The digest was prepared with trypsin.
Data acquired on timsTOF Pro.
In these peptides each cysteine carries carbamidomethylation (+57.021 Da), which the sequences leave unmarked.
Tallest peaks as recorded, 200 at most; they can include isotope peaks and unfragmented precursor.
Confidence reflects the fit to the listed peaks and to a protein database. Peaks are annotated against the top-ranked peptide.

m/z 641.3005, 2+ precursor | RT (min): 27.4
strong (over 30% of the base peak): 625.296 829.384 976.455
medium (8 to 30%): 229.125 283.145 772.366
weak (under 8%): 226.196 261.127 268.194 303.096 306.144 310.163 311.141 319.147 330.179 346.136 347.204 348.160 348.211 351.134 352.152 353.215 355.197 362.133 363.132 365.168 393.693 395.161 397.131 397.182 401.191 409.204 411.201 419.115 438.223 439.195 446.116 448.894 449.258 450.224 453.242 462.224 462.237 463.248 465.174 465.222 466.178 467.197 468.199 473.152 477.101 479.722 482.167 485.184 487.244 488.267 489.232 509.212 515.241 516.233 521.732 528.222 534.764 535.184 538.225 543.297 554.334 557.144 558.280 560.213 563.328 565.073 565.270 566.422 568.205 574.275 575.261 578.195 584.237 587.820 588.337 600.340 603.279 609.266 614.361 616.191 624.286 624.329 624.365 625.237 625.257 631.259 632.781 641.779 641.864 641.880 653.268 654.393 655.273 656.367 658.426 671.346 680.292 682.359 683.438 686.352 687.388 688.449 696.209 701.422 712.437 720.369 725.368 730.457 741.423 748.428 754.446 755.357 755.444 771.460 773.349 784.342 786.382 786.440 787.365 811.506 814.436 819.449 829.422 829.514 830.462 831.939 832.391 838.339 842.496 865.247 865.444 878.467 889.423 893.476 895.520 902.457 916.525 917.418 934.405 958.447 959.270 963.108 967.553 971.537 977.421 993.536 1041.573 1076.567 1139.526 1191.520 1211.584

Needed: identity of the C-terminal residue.
R = arginine.

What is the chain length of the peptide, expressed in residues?
11 residues in total.

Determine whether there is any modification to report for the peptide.
No, there is none to report.

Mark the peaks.
y_3 +TAR (347.204), y_4 +D (462.237), y_5 +Y (625.296), y_6 +F (772.366), y_7 +G (829.384), y_8 +F (976.455), y_9 +Y (1139.526), b_3 +AAY (306.144), y_3-17 (330.179), y_8-18 (958.447), y_8-18^2+ (479.722), p-17^2+ (632.781), int. YF-28 (283.145), int. YF (311.141), int. AYFG (439.195)

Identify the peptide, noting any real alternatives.
AAYFGFYDTAR
Chance of being right: 0.99